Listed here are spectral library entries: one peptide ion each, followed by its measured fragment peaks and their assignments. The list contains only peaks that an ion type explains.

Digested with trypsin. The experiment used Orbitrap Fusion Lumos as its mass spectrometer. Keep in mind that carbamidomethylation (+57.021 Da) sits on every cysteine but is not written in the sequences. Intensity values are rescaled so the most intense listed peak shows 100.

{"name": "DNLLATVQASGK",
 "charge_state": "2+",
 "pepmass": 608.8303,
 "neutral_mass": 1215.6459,
 "mzs": [129.102,147.113,200.103,201.124,202.082,204.134,212.067,213.051,228.135,230.077,291.167,315.166,326.137,329.183,343.162,362.204,400.218,456.245,473.237,490.262,589.331,690.380,743.405,761.419,856.486,874.498,987.583],
 "intensities": [5,3,3,3,9,4,7,8,5,100,13,10,3,3,35,18,4,3,11,15,14,32,12,82,4,44,7],
 "label": ["y1-H2O+","y1+","internal-QA","internal-TV","a2+","y2+","b2-H2O+","b2-NH3+","internal-NL","b2+","y3+","a3+","b3-NH3+","internal-TVQ","b3+","y4+","internal-ATVQ","b4+","y5-NH3+","y5+","y6+","y7+","y8-H2O+","y8+","y9-H2O+","y9+","y10+"]}
Est. probability: 0.99

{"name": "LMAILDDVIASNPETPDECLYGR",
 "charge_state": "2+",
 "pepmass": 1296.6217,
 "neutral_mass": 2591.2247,
 "mzs": [175.118,217.136,232.140,245.131,316.169,344.148,395.203,401.257,429.253,443.213,457.230,668.318,772.395,797.360,871.453,1009.439,1110.488,1318.577,1319.567,1336.582,1432.625,1433.608,1450.630,1537.659,1608.699,1704.751,1721.776,1820.860],
 "intensities": [7,9,6,23,46,8,9,12,18,12,8,16,11,58,12,76,41,7,8,97,7,12,43,76,100,6,62,8],
 "label": ["y1+","a2+","y2+","b2+","b3+","internal-LDD","y3+","a4+","b4+","internal-LDDV","internal-ILDD","y5+","b7+","y6+","b8+","y8+","y9+","y11-H2O+","y11-NH3+","y11+","y12-H2O+","y12-NH3+","y12+","y13+","y14+","y15-NH3+","y15+","y16+"]}
Est. probability: 0.99

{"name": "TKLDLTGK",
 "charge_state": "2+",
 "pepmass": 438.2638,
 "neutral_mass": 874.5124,
 "mzs": [129.102,130.086,147.113,159.076,186.124,201.124,204.134,212.140,213.123,215.140,229.119,230.150,305.183,342.203,343.234,387.188,400.254,418.267,443.250,533.295,628.368,646.374,757.446,774.464],
 "intensities": [100,10,16,4,9,5,22,5,3,3,8,11,29,5,3,3,4,19,4,27,6,75,8,17],
 "label": ["y1-H2O+","y1-NH3+","y1+","internal-TG","y2-H2O+","y4-NH3++","y2+","b2-H2O+","b2-NH3+","internal-LT","internal-LD","b2+","y3+","internal-LDL","b3+","internal-DLTG","y4-H2O+","y4+","internal-LDLT","y5+","y6-H2O+","y6+","y7-NH3+","y7+"]}
Est. probability: 0.99